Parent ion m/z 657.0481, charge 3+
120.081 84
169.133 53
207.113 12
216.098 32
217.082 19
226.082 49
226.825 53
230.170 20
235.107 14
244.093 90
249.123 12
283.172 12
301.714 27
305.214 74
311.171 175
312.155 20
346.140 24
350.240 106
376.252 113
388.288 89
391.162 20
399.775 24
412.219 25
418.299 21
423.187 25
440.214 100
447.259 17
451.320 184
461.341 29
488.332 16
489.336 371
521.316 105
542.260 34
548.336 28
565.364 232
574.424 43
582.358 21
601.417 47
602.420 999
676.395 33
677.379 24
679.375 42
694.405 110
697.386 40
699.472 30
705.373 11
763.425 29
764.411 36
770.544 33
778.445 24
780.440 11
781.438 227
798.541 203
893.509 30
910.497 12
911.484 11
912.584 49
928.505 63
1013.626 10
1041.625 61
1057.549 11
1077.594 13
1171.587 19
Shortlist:
* (+304.21)-AILPVNEFSENK(+304.21) 99%
Modified residues: a TMTpro tag on the N-terminus and a TMTpro tag on K12
Molecular formula: C77[13C]14H147N17[15N]4O26
Calculated mass: 1968.1177 Da
Precursor error: +2.4 ppm
Matched intensity: 80%
Bond coverage: 11 of 11
Stretches of unproven order: none
Matched peaks: y1 (451.320), y2 (565.364), y3 (694.405), y4 (781.438), y5 (928.505), y6 (1057.549), y7 (1171.587), b1 (376.252), b2 (489.336), b3 (602.420), b4 (699.472), b5 (798.541), b6 (912.584), b7 (1041.625), y2-NH3 (548.336), y3-H2O (676.395), y3-NH3 (677.379), y4-H2O (763.425), y4-NH3 (764.411), y5-H2O (910.497), y5-NH3 (911.484), a2 (461.341), a3 (574.424), a5 (770.544), a7 (1013.626), internal FS-CO (207.113), internal NE-CO (216.098), internal SE (217.082), internal NE-H2O (226.082), internal FS (235.107), internal NE (244.093), internal PVN (311.171), internal NEF (391.162), internal PVNE (440.214), immonium F (120.081), intact tag (305.214)
Probable co-eluting peptide: (+304.21)-IM(+15.99)NVLGEPVDMK(+304.21) (3+, m/z 657.37): y2 (582.358), b3 (679.375), y3 (697.386), b4 (778.445), y5 (893.509), b7 (1077.594)

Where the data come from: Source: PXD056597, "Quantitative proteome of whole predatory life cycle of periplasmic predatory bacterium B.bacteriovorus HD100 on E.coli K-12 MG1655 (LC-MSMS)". In terms of species, the sample is from Bdellovibrio bacteriovorus HD100. The sample: strain: HD100 and K-12 MG1655; material: cell pellet; genotype: wild type; medium: Ca/HEPES buffer. Proteolysis was carried out with trypsin. Spectra were acquired on Orbitrap Fusion Lumos.